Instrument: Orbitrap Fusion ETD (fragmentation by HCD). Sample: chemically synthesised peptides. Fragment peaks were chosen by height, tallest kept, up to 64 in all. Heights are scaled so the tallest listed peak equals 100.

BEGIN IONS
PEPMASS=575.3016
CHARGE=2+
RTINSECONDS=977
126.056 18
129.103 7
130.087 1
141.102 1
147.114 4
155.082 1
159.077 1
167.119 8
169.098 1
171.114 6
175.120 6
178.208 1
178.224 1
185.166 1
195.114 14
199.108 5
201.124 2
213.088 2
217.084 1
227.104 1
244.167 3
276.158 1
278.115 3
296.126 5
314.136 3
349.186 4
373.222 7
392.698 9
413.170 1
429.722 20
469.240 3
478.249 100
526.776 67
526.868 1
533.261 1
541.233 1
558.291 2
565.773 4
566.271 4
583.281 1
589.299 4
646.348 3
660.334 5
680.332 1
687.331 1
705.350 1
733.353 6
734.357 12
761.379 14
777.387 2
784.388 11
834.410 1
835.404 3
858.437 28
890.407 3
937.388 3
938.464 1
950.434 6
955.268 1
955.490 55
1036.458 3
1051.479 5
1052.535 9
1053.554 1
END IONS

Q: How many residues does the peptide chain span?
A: The peptide is 11 residues long.

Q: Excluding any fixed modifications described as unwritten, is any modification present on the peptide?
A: No reportable modification.

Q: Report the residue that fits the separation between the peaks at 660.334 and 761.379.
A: The distance between the peaks is 101.045, which fits the residue mass of threonine (T), 101.048.

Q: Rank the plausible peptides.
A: PPPPTASEPTR (prob. 0.99)

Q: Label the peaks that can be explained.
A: 159.077 is AS internal, 167.119 is a2+, 171.114 is PT-CO internal, 175.120 is y1+, 195.114 is b2+, 199.108 is PT internal, 217.084 is SE internal, 227.104 is EP internal, 296.126 is SEP-H2O internal, 314.136 is SEP internal, 373.222 is y3+, 429.722 is y8++, 469.240 is y9-H2O++, 478.249 is y9++, 526.776 is y10++, 583.281 is PPTASE internal, 589.299 is y5+, 660.334 is y6+, 761.379 is y7+, 777.387 is b8+, 858.437 is y8+, 938.464 is y9-NH3+, 955.490 is y9+, 1052.535 is y10+, 1053.554 is y10+ iso1

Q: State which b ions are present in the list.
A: b2 and b8.

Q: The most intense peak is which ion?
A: What appears at m/z 478.249 is y9++, namely the last 9 residues (PPTASEPTR), charge 2+.